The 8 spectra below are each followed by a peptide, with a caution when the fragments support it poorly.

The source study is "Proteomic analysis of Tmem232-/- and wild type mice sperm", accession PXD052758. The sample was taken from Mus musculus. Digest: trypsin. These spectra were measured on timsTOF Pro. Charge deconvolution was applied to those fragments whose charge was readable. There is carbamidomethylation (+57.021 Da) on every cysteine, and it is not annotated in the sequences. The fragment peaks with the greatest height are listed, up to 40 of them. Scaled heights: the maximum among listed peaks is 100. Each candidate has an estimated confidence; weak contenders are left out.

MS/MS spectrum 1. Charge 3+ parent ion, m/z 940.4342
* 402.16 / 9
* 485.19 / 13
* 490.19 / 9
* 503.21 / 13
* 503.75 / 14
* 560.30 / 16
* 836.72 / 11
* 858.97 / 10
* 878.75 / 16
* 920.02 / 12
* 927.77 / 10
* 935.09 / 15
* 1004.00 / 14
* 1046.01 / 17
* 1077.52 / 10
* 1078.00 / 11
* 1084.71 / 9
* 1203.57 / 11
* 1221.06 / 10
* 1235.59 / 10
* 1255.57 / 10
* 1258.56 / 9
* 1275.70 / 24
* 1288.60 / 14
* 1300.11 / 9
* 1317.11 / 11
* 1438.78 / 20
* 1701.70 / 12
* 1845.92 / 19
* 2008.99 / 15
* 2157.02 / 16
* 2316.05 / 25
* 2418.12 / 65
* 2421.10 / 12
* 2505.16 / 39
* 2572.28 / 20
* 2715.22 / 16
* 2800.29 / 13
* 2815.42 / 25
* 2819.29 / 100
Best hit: DAGASTYM[Oxidation]YEFEYRPSFVSAMRPK
Assignment confidence: strong, 90%
Runners-up: none found
Molecular formula: C126H183N31O39S2
Backbone bonds with an ion: 10 of 23
Protein match: Carboxylesterase 1D (Ces1d, Q8VCT4)
Residues: 437-460
Species: Mus musculus
Precursor neutral mass: 2818.281 Da
Order taken from the database: D1-A2, Y9-E12, P15-K24
Labelled peaks: 402.16 = b5, 485.19 = b6-18, 503.21 = b6, 560.30 = y10^2, 1004.00 = y16^2, 1077.52 = y17^2, 1275.70 = y11, 1288.60 = y21^2, 1317.11 = y22^2, 1438.78 = y12, 2418.12 = y19, 2505.16 = y20, 2819.29 = parent

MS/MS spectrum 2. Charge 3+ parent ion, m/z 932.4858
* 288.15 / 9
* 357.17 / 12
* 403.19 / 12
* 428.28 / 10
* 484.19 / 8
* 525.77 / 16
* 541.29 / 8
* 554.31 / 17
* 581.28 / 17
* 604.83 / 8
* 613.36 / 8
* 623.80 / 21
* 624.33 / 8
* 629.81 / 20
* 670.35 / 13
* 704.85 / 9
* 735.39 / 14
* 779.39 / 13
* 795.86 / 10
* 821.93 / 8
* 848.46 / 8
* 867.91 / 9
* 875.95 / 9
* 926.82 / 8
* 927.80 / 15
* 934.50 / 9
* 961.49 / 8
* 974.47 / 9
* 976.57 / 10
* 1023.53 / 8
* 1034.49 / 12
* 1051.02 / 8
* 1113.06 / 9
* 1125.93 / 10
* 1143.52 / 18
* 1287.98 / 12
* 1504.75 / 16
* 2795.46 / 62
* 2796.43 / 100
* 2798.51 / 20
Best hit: QMNRQFIDQLVESVMKLCLIMAK
Assignment confidence: strong, 90%
Runners-up: none found
Molecular formula: C121H207N33O34S4
Backbone bonds with an ion: 4 of 22
Precursor neutral mass: 2794.436 Da
Order taken from the database: Q1-Q9, L10-V14, K16-L17, C18-K23
Labelled peaks: 554.31 = y9^2, 581.28 = b9^2, 735.39 = y6, 976.57 = y8, 2795.46 = parent

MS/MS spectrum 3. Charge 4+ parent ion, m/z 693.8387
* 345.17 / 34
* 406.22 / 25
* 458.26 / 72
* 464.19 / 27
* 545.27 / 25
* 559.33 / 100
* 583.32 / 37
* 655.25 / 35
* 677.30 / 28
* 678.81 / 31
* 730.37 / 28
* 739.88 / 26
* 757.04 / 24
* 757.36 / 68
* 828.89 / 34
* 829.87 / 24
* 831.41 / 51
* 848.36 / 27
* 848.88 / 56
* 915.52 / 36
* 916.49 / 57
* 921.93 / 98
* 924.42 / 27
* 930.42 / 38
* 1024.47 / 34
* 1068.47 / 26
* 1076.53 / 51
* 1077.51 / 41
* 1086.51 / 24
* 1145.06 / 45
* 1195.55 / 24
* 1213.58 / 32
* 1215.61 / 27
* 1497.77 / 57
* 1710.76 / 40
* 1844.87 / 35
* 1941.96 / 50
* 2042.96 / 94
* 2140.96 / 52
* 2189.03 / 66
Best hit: SLDGIPFTVDACGLIHCIEDFHKK
Assignment confidence: strong, 90%
Runners-up: none found
Molecular formula: C123H190N32O37S2
Backbone bonds with an ion: 9 of 23
Protein match: Lipoma-preferred partner homolog (Lpp, Q8BFW7)
Residues: 509-532
Species: Mus musculus
Precursor neutral mass: 2771.326 Da
Order taken from the database: S1-P6, D10-A11, C12-I15, I18-D20, F21-K24
Labelled peaks: 559.33 = y4, 583.32 = b6, 730.37 = b7, 739.88 = y12-18^2, 828.89 = y13^2, 831.41 = b8, 916.49 = y7, 921.93 = y15^2, 1076.53 = y8, 1086.51 = y18-18^2, 1195.55 = y9-18, 1213.58 = y9, 1941.96 = y16, 2042.96 = y17

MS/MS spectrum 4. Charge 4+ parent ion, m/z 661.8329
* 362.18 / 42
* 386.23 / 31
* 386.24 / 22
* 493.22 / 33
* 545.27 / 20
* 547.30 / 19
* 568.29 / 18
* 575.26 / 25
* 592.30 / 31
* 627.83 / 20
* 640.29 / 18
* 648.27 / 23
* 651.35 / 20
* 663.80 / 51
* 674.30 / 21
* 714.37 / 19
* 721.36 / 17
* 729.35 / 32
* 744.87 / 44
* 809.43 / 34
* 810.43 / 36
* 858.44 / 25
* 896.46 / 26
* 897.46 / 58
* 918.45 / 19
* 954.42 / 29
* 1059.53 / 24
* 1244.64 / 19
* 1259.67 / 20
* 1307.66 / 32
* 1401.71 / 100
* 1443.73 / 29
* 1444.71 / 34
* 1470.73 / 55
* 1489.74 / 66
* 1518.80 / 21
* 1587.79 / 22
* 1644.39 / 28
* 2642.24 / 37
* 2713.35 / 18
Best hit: [Gln->pyro-Glu]-QIHMVHKPGLYNSPYSAQSHPAAK
Assignment confidence: strong, 90%
Runners-up: none found
Molecular formula: C119H178N34O33S
Backbone bonds with an ion: 11 of 23
Protein match: Sorbin and SH3 domain-containing protein 2 (Sorbs2, Q3UTJ2)
Residues: 204-227
Species: Mus musculus
Precursor neutral mass: 2643.302 Da
Order taken from the database: Q1-H3, K7-G9, L10-N12, A17-H20, P21-K24
Labelled peaks: 362.18 = b3, 386.24 = y4, 493.22 = b4, 545.27 = y15^3, 575.26 = b5-17, 592.30 = b5, 721.36 = y7-17, 729.35 = b6, 744.87 = b13^2, 809.43 = y8, 896.46 = y9, 918.45 = b16^2, 1059.53 = y10, 1401.71 = b12, 1470.73 = b13-18

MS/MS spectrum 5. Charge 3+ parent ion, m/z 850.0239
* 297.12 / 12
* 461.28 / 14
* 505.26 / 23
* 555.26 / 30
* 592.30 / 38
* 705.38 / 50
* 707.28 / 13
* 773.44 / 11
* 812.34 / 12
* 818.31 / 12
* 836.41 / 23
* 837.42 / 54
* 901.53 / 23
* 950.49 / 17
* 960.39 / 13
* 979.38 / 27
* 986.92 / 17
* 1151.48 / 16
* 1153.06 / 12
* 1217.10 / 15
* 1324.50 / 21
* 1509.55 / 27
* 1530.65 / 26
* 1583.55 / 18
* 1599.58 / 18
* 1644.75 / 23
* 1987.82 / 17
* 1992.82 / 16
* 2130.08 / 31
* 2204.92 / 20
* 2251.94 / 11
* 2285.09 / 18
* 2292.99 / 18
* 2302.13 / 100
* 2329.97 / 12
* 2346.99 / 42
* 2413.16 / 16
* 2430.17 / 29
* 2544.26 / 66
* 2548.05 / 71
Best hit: no confident match
Precursor neutral mass: 2547.050 Da

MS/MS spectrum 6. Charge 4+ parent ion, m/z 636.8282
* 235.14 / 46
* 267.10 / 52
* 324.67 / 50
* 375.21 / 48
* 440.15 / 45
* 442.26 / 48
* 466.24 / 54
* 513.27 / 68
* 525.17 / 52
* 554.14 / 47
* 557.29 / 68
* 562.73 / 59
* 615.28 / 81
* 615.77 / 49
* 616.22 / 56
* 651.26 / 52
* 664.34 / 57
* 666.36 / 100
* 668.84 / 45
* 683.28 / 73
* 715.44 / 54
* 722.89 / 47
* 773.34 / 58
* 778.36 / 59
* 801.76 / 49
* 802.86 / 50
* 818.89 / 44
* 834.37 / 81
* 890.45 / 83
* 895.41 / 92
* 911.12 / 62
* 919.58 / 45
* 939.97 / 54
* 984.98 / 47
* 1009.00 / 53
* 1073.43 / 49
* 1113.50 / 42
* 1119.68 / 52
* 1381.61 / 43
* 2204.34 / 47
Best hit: no reliable match
Precursor neutral mass: 2543.284 Da

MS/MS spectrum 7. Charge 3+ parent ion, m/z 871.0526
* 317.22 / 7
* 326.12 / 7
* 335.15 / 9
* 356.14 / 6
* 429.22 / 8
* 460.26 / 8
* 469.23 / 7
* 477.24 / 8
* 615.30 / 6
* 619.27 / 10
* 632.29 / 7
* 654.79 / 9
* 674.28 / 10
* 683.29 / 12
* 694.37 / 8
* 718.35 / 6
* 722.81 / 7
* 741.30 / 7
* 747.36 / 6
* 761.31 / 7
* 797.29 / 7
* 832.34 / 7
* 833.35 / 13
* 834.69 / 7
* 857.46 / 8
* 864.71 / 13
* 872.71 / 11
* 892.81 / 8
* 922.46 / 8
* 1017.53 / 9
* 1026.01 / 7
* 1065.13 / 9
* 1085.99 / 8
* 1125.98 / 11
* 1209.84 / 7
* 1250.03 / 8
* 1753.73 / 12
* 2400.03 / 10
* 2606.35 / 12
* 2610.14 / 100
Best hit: unidentified
Precursor neutral mass: 2610.136 Da

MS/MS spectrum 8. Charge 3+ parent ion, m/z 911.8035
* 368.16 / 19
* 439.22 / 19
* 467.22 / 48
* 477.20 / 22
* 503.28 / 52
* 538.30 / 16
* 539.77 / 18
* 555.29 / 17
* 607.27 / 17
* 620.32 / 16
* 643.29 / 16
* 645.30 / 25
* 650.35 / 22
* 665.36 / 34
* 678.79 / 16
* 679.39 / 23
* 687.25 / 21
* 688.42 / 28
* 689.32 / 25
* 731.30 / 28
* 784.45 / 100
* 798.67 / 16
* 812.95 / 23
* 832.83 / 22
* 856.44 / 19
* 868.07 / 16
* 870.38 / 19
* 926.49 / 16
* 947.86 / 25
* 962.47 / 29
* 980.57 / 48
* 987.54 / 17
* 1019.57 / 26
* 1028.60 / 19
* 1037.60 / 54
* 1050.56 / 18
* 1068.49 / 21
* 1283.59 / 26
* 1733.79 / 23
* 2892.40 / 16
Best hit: unidentified
Precursor neutral mass: 2732.389 Da